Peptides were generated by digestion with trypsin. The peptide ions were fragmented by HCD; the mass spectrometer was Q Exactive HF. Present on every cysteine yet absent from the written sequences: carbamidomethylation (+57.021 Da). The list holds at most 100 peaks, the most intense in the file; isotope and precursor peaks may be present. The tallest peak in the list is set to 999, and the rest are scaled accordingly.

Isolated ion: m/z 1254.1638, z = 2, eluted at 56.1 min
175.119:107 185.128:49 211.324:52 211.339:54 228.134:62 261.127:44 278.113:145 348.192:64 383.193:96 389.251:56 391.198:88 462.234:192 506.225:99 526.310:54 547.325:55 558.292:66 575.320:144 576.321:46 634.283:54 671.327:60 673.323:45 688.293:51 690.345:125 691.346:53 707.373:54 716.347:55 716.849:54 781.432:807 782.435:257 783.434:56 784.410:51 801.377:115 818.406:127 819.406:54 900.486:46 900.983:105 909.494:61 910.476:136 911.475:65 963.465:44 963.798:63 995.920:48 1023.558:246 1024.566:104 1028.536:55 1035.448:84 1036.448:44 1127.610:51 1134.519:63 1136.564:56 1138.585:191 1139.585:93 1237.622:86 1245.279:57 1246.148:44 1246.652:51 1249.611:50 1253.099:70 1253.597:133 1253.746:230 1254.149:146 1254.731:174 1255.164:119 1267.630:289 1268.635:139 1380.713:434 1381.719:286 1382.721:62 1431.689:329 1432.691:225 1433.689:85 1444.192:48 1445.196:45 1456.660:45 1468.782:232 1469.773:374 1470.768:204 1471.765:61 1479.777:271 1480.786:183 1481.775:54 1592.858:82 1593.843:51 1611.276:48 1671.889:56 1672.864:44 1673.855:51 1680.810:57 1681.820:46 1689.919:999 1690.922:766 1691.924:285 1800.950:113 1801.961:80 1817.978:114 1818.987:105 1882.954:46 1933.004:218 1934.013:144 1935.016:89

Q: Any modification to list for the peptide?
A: None to report.

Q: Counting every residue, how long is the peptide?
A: 22 residues.

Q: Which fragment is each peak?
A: 175.119 (y1), 185.128 (b2), 228.134 (NL internal), 278.113 (YN internal), 348.192 (b3), 389.251 (y3), 391.198 (IYN internal), 462.234 (b4), 506.225 (YNLD internal), 526.310 (y4), 547.325 (a5), 558.292 (b5-NH3), 575.320 (b5), 576.321 (b5 13C), 673.323 (b6-NH3), 690.345 (b6), 691.346 (b6 13C), 781.432 (y7), 782.435 (y7 13C), 783.434 (y7 13C2), 801.377 (b7-NH3), 818.406 (b7), 819.406 (b7 13C), 900.486 (y16-H2O++), 900.983 (y16-NH3++), 909.494 (y16++), 910.476 (y8), 911.475 (y8 13C), 1023.558 (y9), 1024.566 (y9 13C), 1028.536 (b9), 1127.610 (b10), 1138.585 (y10), 1139.585 (y10 13C), 1249.611 (y11-H2O), 1267.630 (y11), 1268.635 (y11 13C), 1380.713 (y12), 1381.719 (y12 13C), 1382.721 (y12 13C2), 1479.777 (y13), 1480.786 (y13 13C), 1592.858 (y14), 1689.919 (y15), 1690.922 (y15 13C), 1691.924 (y15 13C2), 1800.950 (y16-NH3), 1801.961 (y16-NH3 13C), 1817.978 (y16), 1818.987 (y16 13C), 1933.004 (y17), 1934.013 (y17 13C), 1935.016 (y17 13C2)

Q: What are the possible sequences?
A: AIYNLDQPIVLEDLEPGTHTLR
Probability: 99%
Not ruled out: none in contention

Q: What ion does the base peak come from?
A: You are looking at y15 at m/z 1689.919, which corresponds to the last 15 residues (PIVLEDLEPGTHTLR), charge 1+.